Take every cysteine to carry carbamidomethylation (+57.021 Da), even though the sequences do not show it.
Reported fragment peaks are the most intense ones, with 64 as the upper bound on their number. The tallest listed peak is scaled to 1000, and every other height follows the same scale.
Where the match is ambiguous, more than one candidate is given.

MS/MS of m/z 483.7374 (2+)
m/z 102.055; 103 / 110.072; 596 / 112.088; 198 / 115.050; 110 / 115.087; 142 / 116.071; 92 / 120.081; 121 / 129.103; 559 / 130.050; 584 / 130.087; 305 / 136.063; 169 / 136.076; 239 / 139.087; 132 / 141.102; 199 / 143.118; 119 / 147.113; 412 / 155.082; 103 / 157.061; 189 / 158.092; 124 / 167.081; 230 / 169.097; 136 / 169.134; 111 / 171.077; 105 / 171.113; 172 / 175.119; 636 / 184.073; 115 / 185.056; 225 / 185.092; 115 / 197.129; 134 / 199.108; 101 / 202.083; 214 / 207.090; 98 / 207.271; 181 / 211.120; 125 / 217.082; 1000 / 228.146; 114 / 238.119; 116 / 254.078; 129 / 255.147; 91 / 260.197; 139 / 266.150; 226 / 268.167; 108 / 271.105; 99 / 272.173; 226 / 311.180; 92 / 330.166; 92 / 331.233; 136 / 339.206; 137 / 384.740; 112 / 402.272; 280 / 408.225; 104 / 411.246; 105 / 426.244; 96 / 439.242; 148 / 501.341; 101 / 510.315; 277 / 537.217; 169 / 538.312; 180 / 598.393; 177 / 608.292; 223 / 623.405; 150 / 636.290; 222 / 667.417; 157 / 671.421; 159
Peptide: SNS[+79.9663]PVAALK 0.98
Mods: phosphorylation on S3 | Precursor mass error: +2.0 ppm | Matched intensity: 23% | Protein match: DH domain-containing protein (NCU10282, A7UW66) | Taxon: Neurospora crassa | Order not fixed by the main ion series: S1-N2
Peak labels: y1 +K 147.113 | y2 +L 260.197 | y3 +A 331.233 | y4 +A 402.272 | y5 +V 501.341 | y6 +P 598.393 | b2 +SN 202.083 | y1-H2O 129.103 | y1-NH3 130.087 | y7-H3PO4 667.417 | b2-H2O 184.073 | b2-NH3 185.056 | b3-H3PO4 271.105

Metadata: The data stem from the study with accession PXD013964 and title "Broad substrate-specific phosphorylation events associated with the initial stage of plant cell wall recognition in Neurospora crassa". Organism: Neurospora crassa. Sample conditions: strain: FGSC 2489; genotype: wild type; medium: Vogel's salts, pre-grown on 2% sucrose; treatment: D-xylose; dose: 2 mM; time: 2 minute; extract: IMAC phosphopeptide enrichment. Digestion protease: trypsin. The instrument in this experiment was Q Exactive.